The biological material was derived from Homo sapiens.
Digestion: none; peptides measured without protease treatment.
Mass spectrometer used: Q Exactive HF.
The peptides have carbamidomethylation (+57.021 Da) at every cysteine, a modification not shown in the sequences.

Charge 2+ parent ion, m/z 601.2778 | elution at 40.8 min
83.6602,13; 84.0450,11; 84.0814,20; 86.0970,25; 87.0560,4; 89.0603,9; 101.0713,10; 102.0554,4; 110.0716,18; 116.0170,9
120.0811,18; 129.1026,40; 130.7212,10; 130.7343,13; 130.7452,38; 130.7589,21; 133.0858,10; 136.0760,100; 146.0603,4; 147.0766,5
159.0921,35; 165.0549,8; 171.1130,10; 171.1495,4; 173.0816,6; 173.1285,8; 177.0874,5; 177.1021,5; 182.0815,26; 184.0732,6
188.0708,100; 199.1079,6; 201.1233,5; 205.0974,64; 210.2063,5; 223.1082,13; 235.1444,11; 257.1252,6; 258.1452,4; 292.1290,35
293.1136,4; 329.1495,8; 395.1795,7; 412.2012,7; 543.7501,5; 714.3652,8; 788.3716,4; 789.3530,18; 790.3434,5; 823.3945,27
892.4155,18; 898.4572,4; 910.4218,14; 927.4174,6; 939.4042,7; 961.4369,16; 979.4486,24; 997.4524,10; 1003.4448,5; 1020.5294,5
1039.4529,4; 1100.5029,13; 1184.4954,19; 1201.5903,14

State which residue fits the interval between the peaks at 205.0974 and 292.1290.
The residue matching the gap of 87.0316 is serine (S), residue mass 87.0320.

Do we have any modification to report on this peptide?
No, none.

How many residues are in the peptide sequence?
The peptide is 11 residues long.

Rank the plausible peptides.
TPVTHGTESSW
Conf.: 99%

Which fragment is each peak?
- 205.0974: y_1
- 292.1290: y_2
- 159.0921: imm(W)
- 823.3945: b_8
- 979.4486: b_10-H2O
- 110.0716: imm(H)
- 892.4155: b_9-H2O
- 910.4218: b_9
- 1100.5029: y_10
- 84.0450: imm(E-H2O)
- 171.1130: a_2
- 997.4524: b_10
- 412.2012: b_8(2+)
- 199.1079: b_2
- 1003.4448: y_9
- 102.0554: imm(E)

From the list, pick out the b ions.
b2, b8, b9 and b10.

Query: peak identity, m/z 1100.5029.
It is y_10 at m/z 1100.5029: the last 10 residues (PVTHGTESSW), charge 1+.

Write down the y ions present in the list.
y1, y2, y9 and y10.